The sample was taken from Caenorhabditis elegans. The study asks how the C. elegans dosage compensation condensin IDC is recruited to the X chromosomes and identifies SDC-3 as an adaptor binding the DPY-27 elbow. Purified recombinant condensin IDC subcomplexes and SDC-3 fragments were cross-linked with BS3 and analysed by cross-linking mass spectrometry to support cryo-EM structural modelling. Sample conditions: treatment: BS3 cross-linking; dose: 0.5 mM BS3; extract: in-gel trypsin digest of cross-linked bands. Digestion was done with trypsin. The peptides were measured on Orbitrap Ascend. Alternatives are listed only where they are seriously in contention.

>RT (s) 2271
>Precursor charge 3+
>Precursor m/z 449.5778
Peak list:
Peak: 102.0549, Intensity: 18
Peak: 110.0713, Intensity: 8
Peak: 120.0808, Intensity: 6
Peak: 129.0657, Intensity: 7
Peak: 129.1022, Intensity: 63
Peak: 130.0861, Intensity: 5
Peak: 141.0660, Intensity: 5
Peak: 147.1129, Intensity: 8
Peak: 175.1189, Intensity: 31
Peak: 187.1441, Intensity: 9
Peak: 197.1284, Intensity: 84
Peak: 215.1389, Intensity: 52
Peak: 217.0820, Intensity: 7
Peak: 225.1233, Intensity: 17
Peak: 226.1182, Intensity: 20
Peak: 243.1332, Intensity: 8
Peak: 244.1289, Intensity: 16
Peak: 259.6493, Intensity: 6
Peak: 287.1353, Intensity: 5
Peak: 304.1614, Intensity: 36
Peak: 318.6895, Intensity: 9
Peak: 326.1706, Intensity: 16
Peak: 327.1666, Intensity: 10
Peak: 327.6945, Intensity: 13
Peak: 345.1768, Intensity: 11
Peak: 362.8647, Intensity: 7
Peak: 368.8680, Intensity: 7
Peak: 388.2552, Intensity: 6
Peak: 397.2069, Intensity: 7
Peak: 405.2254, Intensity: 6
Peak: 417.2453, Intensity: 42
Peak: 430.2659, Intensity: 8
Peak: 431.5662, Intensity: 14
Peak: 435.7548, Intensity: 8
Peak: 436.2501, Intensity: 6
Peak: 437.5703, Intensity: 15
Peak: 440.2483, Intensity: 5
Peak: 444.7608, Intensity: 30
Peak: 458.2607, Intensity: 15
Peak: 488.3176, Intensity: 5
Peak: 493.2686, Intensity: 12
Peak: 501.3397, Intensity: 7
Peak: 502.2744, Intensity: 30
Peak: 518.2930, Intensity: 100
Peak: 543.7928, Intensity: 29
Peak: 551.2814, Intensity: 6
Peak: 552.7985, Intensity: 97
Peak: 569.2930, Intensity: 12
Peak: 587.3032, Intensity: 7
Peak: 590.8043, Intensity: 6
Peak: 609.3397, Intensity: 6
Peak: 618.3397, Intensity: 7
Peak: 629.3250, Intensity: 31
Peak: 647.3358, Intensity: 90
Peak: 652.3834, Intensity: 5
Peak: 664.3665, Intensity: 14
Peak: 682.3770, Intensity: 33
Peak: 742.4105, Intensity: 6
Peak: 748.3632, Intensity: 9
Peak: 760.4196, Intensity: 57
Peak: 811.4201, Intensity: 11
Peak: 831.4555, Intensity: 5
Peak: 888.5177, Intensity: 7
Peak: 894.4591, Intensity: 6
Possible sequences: {"ELTDKIETLER": "near certain, 99%"}
Modified residues: none
Elemental formula: C57H99N15O22
Theoretical neutral mass: 1345.7089 Da
Mass error: +2.0 ppm
Backbone bonds with an ion: 10 of 10
Protein's organism: Caenorhabditis elegans
Observed mass: 1345.712 Da
Residues the ladder does not order: none
Peak assignments:
y1: 175.1189
y2: 304.1614
y3: 417.2453
y4: 518.2930
y4++: 259.6493
y5: 647.3358
y6: 760.4196
y7: 888.5177
y7++: 444.7608
y8++: 502.2744
y9++: 552.7985
y9+++: 368.8680
y10++: 609.3397
b2: 243.1332
b5: 587.3032
y2-NH3: 287.1353
y5-H2O: 629.3250
y6-H2O: 742.4105
y7-H2O++: 435.7548
y7-NH3++: 436.2501
y8-H2O++: 493.2686
y9-H2O++: 543.7928
b2-H2O: 225.1233
b3-H2O: 326.1706
b5-H2O: 569.2930
b6-H2O: 682.3770
b7-H2O: 811.4201
a1: 102.0549
a2: 215.1389
int TD: 217.0820
int DK: 244.1289
int TDK-H2O: 327.1666
int TDK: 345.1768
int LTDK: 458.2607